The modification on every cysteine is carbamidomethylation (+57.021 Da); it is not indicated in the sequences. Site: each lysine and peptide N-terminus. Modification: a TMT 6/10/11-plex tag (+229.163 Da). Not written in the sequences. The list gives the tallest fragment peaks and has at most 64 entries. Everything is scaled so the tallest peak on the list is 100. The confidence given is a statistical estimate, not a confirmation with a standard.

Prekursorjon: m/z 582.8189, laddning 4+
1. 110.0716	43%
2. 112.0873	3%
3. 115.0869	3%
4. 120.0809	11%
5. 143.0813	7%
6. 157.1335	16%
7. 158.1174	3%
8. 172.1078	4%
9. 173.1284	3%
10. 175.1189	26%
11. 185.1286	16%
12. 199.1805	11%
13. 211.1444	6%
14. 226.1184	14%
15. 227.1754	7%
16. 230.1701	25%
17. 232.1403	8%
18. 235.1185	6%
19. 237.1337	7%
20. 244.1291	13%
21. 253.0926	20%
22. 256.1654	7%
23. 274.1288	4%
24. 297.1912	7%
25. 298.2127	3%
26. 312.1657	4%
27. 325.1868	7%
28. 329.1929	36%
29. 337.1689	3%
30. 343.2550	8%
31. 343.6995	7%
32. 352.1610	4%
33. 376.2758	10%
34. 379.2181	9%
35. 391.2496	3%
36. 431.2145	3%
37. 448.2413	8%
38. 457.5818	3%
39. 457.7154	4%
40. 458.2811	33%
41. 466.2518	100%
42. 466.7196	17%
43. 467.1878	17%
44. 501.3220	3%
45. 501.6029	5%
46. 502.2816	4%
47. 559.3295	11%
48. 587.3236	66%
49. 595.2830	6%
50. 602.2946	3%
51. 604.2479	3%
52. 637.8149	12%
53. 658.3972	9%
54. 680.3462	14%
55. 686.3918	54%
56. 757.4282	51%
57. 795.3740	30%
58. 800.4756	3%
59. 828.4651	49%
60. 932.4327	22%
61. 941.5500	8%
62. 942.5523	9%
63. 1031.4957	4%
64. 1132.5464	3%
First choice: IDEVAALIAATVHDVDHPGR
Estimated probability: 0.50
Other possibilities: LDEVAALIAATVHDVDHPGR - 0.50
Mass alone cannot separate the I and L versions.
Assignments (first sequence):
110.07 → immonium H
112.09 → immonium R-NH3
115.09 → int(AA-CO)
143.08 → int(AA)
157.13 → int(AL-CO)
175.12 → y1
185.13 → int(AL)
199.18 → int(LI-CO)
226.12 → int(AAT-H2O)
227.18 → int(LI)
230.17 → whole tag
232.14 → y2
235.12 → int(HP)
237.13 → int(VH)
244.13 → int(AAT)
253.09 → int(HD)
256.17 → int(AAL)
298.21 → int(ALI)
312.17 → y3-NH3
329.19 → y3
343.26 → b1
352.16 → int(VHD)
448.24 → y4-H2O
457.72 → y8-H2O^2
458.28 → b2
466.25 → y4
466.72 → y8^2
467.19 → int(HDVD)
559.33 → a3
587.32 → b3
602.29 → y11^2
637.81 → y12^2
658.40 → a4
680.35 → y6
686.39 → b4
757.43 → b5
795.37 → y7
800.48 → a6
828.47 → b6
932.43 → y8
941.55 → b7
942.55 → b7 isotope
1031.50 → y9
1132.55 → y10

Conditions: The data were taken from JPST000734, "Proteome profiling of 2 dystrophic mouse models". The sample was prepared from Mus musculus. Sample conditions: strain: C57BL/6 background; material: tibialis anterior muscle; health: mixed: healthy and Duchenne muscular dystrophy models; multiplexed genotypes: wild type, mdx, mdx52 (3 mice each); fraction: IEF fraction 50. Peptides were produced with trypsin as the protease. The measurements used Q Exactive as the mass spectrometer and HCD for fragmentation.